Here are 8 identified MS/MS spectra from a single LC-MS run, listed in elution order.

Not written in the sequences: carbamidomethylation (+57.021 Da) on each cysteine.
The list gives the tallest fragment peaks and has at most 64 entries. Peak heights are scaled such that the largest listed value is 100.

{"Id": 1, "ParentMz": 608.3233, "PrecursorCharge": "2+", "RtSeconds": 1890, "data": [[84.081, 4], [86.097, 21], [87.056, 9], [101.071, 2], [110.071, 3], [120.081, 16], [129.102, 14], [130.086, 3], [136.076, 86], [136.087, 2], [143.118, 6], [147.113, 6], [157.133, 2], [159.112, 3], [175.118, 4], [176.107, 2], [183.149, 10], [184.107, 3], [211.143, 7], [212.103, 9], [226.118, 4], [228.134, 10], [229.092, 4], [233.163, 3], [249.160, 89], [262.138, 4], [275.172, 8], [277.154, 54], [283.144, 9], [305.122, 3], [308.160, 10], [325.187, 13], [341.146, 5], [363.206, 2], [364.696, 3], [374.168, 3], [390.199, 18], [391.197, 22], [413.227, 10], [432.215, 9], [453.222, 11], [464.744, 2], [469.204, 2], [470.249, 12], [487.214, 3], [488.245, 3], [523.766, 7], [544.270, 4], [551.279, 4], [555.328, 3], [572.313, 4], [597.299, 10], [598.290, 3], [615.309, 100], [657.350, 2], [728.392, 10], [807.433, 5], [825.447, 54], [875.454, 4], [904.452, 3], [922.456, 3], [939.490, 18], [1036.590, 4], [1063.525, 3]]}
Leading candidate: YLNPLPQN[+0.9840]GAK [0.99]
Neutral mass: 1214.632 Da
Interpreted peaks:
* 615.309 = y6
* 249.160 = a2
* 136.076 = Imm-Y
* 277.154 = b2
* 825.447 = y8
* 391.197 = b3
* 86.097 = Imm-L/I
* 939.490 = y9
* 390.199 = y4
* 129.102 = y1-H2O
* 325.187 = LNP internal
* 470.249 = y9++
* 183.149 = PL-CO internal
* 308.160 = y6++
* 413.227 = y8++
* 228.134 = LN internal
* 728.392 = y7
* 212.103 = NP internal
* 87.056 = Imm-N
* 275.172 = y3
* 211.143 = PL internal
* 147.113 = y1
* 341.146 = PQN[+0.9840] internal
* 226.118 = PQ internal
* 84.081 = Imm-K-NH3
* 551.279 = PLPQN[+0.9840] internal
* 922.456 = y9-NH3
* 488.245 = b4
* 374.168 = b3-NH3
* 184.107 = NP-CO internal
* 130.086 = y1-NH3
* 101.071 = Imm-Q
* 469.204 = PQN[+0.9840]GA internal
* 363.206 = a3

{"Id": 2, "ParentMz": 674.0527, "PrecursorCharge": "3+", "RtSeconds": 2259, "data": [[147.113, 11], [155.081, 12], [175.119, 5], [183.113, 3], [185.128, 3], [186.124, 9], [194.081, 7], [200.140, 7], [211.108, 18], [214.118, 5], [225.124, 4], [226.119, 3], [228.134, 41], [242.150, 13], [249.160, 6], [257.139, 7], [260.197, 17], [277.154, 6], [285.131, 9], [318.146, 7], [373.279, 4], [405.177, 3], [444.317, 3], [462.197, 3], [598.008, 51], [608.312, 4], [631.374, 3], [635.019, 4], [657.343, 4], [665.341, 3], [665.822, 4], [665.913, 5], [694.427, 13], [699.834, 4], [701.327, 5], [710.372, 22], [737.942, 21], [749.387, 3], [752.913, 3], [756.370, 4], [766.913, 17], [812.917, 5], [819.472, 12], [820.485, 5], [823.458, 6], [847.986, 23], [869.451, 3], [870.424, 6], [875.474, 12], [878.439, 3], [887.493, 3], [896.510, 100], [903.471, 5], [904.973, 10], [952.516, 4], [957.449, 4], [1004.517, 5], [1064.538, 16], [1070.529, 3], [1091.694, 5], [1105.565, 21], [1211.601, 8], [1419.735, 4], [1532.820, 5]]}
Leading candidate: VQPGYSGPAAPRPTPVAILK isolated at M+1 [0.99]
Neutral mass: 2019.136 Da (M+1 peak)
Interpreted peaks:
* 896.510 = y18++
* 598.008 = y18+++
* 228.134 = b2
* 847.986 = y17++
* 737.942 = y15++
* 211.108 = b2-NH3
* 260.197 = y2
* 694.427 = y14++
* 819.472 = y16++
* 155.081 = PG internal
* 147.113 = y1
* 200.140 = a2
* 318.146 = PGY internal
* 665.913 = y13++
* 1091.694 = y10
* 373.279 = y3
* 405.177 = PGYS internal
* 185.128 = AI internal
* 444.317 = y4
* 226.119 = QP internal
* 462.197 = PGYSG internal

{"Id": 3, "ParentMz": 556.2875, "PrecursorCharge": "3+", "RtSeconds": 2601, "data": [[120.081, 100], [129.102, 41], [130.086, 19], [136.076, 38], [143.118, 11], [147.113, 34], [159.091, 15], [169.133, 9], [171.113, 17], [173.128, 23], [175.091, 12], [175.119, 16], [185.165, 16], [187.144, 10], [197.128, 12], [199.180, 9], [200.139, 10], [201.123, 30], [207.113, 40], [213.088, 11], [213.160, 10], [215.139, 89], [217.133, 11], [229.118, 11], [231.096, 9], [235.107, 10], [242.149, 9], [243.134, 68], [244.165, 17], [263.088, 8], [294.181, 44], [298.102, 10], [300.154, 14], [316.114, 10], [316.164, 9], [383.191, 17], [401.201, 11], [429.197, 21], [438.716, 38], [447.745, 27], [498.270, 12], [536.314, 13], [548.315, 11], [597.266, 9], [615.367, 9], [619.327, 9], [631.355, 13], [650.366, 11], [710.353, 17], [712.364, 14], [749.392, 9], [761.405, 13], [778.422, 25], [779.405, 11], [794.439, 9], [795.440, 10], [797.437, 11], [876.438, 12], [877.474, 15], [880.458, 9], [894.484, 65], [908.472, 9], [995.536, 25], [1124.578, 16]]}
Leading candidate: LEADIETPFNNFKK isolated at M+1 [0.98]
Neutral mass: 1665.841 Da (M+1 peak)
Interpreted peaks:
* 120.081 = Imm-F
* 215.139 = a2
* 243.134 = b2
* 894.484 = y7
* 129.102 = y1-H2O
* 147.113 = y1
* 201.123 = DI-CO internal
* 447.745 = y7++
* 995.536 = y8
* 429.197 = b4
* 130.086 = y1-NH3
* 1124.578 = y9
* 712.364 = y12++
* 300.154 = ADI internal
* 536.314 = y4
* 498.270 = y8++
* 650.366 = y5
* 797.437 = y6
* 401.201 = a4
* 213.088 = ET-H2O internal
* 229.118 = DI internal
* 316.114 = EAD internal
* 298.102 = EAD-H2O internal
* 619.327 = y10++
* 231.096 = ET internal

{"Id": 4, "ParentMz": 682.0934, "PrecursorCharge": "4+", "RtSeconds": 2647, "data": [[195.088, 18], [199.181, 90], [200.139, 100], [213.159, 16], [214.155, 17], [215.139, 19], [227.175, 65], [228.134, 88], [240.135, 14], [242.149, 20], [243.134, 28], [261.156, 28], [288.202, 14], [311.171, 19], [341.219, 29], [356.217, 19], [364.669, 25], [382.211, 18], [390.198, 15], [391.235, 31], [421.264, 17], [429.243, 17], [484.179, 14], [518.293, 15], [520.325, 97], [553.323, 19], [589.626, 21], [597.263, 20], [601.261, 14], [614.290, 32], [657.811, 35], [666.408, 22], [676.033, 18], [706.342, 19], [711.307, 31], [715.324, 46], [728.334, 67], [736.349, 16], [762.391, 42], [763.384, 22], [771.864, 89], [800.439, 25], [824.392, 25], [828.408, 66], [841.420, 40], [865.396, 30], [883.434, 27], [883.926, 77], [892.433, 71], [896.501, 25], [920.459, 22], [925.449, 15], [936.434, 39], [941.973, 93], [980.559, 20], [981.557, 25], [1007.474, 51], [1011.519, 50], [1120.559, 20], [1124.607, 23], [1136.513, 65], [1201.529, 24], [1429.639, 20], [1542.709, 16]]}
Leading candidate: NLSANNNIVQIIDICQEHEKENK isolated at M+2 [0.99]
Neutral mass: 2724.344 Da (M+2 peak)
Interpreted peaks:
* 200.139 = a2
* 941.973 = y15++
* 199.181 = II-CO internal
* 771.864 = y12++
* 228.134 = b2
* 883.926 = y14-NH3++
* 892.433 = y14++
* 728.334 = b7
* 828.408 = y13++
* 227.175 = II internal
* 715.324 = y11++
* 841.420 = b8
* 657.811 = y10++
* 614.290 = b6
* 711.307 = b7-NH3
* 341.219 = IVQ internal
* 261.156 = y2
* 883.434 = y14-H2O++
* 824.392 = b8-NH3
* 1201.529 = y9
* 597.263 = b6-NH3
* 1429.639 = y11
* 242.149 = QI internal
* 214.155 = QI-CO internal
* 213.159 = IV internal
* 1542.709 = y12
* 390.198 = y3
* 518.293 = y4

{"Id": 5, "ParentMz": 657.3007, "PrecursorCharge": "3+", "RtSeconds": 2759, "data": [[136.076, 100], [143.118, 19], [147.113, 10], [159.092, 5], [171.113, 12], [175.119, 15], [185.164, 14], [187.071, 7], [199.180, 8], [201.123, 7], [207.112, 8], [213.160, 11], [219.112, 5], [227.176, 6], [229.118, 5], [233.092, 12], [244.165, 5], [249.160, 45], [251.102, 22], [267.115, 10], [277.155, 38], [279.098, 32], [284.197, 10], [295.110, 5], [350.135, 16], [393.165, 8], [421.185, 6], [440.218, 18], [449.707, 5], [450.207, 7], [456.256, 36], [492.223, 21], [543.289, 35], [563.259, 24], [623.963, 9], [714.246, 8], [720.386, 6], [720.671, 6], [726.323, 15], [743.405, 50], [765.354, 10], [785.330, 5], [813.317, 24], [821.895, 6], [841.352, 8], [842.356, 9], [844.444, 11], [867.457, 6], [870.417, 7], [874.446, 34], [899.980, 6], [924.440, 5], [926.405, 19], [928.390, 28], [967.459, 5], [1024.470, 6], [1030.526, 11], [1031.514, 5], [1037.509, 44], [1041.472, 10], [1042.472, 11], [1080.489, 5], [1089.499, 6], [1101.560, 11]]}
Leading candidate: TDMDHNVIISDYAAMDR isolated at M+3 [0.90]
Neutral mass: 1968.880 Da (M+3 peak)
Interpreted peaks:
* 136.076 = Imm-Y
* 928.390 = y8
* 563.259 = y5
* 813.317 = b7
* 492.223 = y4
* 926.405 = b8
* 350.135 = DYA internal
* 175.119 = y1
* 726.323 = y6
* 1042.472 = y9 M+1
* 1041.472 = y9
* 842.356 = y7 M+1
* 841.352 = y7
* 714.246 = b6
* 421.185 = y3

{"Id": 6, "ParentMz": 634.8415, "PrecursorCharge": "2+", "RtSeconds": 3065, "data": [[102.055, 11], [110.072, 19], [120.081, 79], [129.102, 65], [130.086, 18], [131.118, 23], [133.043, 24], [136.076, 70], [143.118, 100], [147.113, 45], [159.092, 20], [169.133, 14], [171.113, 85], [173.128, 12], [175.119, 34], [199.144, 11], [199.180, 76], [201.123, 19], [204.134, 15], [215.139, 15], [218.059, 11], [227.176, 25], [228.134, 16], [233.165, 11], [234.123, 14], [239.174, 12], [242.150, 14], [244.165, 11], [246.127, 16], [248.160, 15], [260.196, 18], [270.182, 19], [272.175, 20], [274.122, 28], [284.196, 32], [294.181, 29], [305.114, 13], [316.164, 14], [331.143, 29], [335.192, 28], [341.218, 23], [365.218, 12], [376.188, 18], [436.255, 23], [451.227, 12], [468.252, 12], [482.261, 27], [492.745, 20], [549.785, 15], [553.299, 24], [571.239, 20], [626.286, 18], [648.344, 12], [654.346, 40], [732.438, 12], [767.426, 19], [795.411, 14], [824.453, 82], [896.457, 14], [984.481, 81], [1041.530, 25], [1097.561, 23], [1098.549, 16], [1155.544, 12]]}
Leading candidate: GIICGLTAFSTK isolated at M+1 [0.99]
Neutral mass: 1267.668 Da (M+1 peak)
Interpreted peaks:
* 143.118 = a2
* 171.113 = b2
* 824.453 = y8
* 984.481 = y9
* 120.081 = Imm-F
* 199.180 = II-CO internal
* 129.102 = y1-H2O
* 147.113 = y1
* 654.346 = y6
* 284.196 = b3
* 331.143 = ICG internal
* 274.122 = IC internal
* 335.192 = y3
* 482.261 = y4
* 227.176 = II internal
* 553.299 = y5
* 133.043 = Imm-C(cam)
* 1097.561 = y10
* 492.745 = y9++
* 767.426 = y7
* 130.086 = y1-NH3
* 246.127 = IC-CO internal
* 248.160 = y2
* 215.139 = LT internal
* 218.059 = CG internal

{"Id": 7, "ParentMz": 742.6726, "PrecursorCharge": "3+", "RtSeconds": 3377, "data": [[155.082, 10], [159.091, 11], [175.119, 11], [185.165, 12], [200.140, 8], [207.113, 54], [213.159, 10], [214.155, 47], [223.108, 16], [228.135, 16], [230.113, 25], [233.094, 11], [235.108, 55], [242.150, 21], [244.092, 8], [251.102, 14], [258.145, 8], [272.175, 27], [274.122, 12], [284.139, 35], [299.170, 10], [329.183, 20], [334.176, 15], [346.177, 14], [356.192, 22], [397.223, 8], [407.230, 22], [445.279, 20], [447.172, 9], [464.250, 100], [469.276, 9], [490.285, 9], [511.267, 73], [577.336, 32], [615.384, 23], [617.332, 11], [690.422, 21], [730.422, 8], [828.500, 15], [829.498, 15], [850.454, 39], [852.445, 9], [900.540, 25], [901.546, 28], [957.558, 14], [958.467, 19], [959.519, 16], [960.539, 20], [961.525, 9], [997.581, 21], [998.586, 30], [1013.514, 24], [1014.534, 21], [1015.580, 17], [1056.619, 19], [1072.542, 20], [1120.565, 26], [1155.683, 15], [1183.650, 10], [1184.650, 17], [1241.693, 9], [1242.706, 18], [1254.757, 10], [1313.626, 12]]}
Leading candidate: AYVSTEEMGDQYCLIGPYK isolated at M+2 [0.99]
Neutral mass: 2224.996 Da (M+2 peak)
Interpreted peaks:
* 464.250 = y4
* 235.108 = b2
* 207.113 = a2
* 850.454 = y7
* 577.336 = y5
* 1013.514 = y8
* 407.230 = y3
* 690.422 = y6
* 334.176 = b3
* 1313.626 = y11
* 447.172 = STEE internal

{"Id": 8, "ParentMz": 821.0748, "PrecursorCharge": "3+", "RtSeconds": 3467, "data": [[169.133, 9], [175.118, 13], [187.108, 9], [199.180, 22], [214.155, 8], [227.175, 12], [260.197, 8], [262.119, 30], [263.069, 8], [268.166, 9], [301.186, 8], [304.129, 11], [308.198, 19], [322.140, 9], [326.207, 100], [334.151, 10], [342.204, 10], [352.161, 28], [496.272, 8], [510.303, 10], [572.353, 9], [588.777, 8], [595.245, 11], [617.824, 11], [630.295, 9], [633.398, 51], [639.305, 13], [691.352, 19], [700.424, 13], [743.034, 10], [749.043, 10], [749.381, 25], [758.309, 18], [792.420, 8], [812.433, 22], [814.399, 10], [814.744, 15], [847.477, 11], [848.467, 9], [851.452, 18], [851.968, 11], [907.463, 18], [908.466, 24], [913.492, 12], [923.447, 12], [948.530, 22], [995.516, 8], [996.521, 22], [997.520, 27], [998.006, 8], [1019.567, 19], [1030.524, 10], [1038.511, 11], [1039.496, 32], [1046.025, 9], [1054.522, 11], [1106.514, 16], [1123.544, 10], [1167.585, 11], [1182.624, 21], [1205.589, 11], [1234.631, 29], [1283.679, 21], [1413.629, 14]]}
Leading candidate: DVHNEYPLAHTYATFQGLINR isolated at M+2 [0.99]
Neutral mass: 2460.203 Da (M+2 peak)
Interpreted peaks:
* 1039.496 = b9
* 352.161 = b3
* 997.520 = y17++
* 749.381 = y19+++ M+1
* 948.530 = y8
* 1182.624 = y10
* 1283.679 = y11
* 1019.567 = y9
* 758.309 = b6
* 851.452 = y15++
* 814.744 = precursor-NH3+++
* 639.305 = b11++
* 175.118 = y1
* 1054.522 = y18++
* 847.477 = y7
* 595.245 = b5
* 334.151 = b3-H2O
* 814.399 = precursor-H2O+++
* 749.043 = y19+++
* 630.295 = b11-H2O++
* 187.108 = a2
* 572.353 = y5
* 1046.025 = y18-NH3++
* 588.777 = b10++

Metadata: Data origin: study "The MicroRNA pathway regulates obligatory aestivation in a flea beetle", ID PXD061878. In terms of species, the sample is from Psylliodes chrysocephalus. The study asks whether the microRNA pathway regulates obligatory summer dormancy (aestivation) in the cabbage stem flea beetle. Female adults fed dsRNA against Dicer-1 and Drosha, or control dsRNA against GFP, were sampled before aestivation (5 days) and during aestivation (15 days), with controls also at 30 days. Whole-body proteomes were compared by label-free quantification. Sample conditions: material: whole body, adult females (pool of 4). Digestion: trypsin. Precursors were fragmented using HCD; instrument: Q Exactive.